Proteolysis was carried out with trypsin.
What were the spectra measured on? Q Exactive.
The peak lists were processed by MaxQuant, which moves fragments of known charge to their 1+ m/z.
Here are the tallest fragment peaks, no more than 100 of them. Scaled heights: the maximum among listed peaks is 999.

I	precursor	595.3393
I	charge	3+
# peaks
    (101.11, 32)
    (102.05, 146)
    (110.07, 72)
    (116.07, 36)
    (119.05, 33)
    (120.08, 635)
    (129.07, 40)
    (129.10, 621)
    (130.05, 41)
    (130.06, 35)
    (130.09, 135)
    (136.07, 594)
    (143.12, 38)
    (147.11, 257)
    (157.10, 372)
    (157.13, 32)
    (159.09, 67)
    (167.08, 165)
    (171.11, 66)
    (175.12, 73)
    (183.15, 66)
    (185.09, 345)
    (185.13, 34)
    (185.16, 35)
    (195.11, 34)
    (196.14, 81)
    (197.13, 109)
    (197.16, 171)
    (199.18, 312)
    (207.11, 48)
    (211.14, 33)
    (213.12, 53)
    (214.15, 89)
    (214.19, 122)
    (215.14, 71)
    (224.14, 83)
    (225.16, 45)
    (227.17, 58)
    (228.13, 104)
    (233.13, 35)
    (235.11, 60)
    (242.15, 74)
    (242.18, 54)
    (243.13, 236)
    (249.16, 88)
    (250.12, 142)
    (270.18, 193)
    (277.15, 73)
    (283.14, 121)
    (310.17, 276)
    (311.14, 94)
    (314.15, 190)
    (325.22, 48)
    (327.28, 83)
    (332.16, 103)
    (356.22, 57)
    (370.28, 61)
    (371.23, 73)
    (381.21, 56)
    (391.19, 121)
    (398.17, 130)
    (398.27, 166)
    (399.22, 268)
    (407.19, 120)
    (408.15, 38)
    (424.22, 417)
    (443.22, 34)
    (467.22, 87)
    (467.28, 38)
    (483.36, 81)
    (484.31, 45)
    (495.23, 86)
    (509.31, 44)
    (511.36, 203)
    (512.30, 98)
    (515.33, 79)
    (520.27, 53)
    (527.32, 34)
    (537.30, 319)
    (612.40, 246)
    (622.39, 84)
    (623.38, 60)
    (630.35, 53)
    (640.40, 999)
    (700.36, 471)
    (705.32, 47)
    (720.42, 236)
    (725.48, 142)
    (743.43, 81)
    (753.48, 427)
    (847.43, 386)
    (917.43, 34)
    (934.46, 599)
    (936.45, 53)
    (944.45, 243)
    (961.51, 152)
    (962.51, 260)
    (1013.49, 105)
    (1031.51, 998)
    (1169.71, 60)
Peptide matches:
  KIGVLEIPSFYLNYK 99%
Modified residues: none
Formula: C87H134N18O22
Calculated monoisotopic mass: 1782.9920 Da
Mass error: +2.3 ppm
Intensity explained: 75%
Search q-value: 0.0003
Stretches of unproven order: K1-I2, G3-V4
Interpreted peaks: {"101.11": "a1", "102.05": "Imm-E", "120.08": "Imm-F", "129.10": "y1-H2O", "130.09": "y1-NH3", "136.07": "Imm-Y", "143.12": "IG-CO internal", "147.11": "y1", "157.10": "GV internal", "167.08": "PS-H2O internal", "171.11": "IG internal", "183.15": "IP-CO internal", "185.09": "PS internal", "207.11": "SF-CO internal", "211.14": "IP internal", "214.19": "a2", "215.14": "LE-CO internal", "225.16": "b2-NH3", "228.13": "LN internal", "235.11": "SF internal", "242.18": "b2", "243.13": "LE internal", "249.16": "YL-CO internal", "270.18": "IGV internal", "277.15": "YL internal", "283.14": "FY-CO internal", "310.17": "y2", "311.14": "FY internal", "314.15": "PSF-H2O internal", "332.16": "PSF internal", "356.22": "LEI internal", "370.28": "a4", "391.19": "YLN internal", "398.17": "SFY internal", "398.27": "b4", "399.22": "GVLE internal", "407.19": "y3-NH3", "424.22": "y3", "483.36": "a5", "511.36": "b5", "520.27": "y4-NH3", "537.30": "y4", "612.40": "a6", "622.39": "b6-H2O", "623.38": "b6-NH3", "640.40": "b6", "700.36": "y5", "725.48": "a7", "753.48": "b7", "847.43": "y6", "917.43": "y7-NH3", "934.46": "y7", "1031.51": "y8"}